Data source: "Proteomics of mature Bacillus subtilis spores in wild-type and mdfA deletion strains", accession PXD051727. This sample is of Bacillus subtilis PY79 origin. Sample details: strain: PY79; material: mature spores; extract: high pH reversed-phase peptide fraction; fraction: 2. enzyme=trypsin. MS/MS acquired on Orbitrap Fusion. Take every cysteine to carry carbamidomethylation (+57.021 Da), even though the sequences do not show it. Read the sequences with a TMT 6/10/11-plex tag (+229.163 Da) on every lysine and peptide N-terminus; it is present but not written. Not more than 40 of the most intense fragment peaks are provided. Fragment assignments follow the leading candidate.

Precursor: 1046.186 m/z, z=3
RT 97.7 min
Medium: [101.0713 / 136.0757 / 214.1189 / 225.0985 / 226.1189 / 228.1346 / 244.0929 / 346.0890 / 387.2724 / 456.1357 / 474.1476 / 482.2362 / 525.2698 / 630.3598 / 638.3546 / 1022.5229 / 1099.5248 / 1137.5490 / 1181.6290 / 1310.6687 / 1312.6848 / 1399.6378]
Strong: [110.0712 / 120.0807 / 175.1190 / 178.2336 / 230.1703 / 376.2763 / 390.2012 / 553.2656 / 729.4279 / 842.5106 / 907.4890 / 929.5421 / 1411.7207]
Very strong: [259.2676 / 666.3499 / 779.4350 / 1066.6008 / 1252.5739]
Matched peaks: 175.1190 y_1, 387.2724 y_3, 630.3598 y_5, 729.4279 y_6, 842.5106 y_7, 929.5421 y_8, 1066.6008 y_9, 1181.6290 y_10, 1310.6687 y_11, 1411.7207 y_12, 390.2012 b_1, 553.2656 b_2, 666.3499 b_3, 779.4350 b_4, 907.4890 b_5, 1022.5229 b_6, 1137.5490 b_7, 1252.5739 b_8, 1399.6378 b_9, 525.2698 a_2, 638.3546 a_3, 214.1189 int(VN), 225.0985 int(HS), 228.1346 int(VQ), 244.0929 int(QD), 346.0890 int(DDD), 474.1476 int(QDDD), 101.0713 Q immonium, 110.0712 H immonium, 120.0807 F immonium, 136.0757 Y immonium, 230.1703 tag ion
Ranked matches:
#1 CYLLQDDDFVQVTEDHSLVNELVR, 0.99
PTMs: only the fixed ones
Chemical formula: C134[13C]4H215N34[15N]O46S
Calculated mass: 3135.5386 Da
Bonds covered: 19 of 23
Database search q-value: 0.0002
From protein: Protein phosphatase PrpC (prpC, O34779)
Precursor neutral mass: 3135.536 Da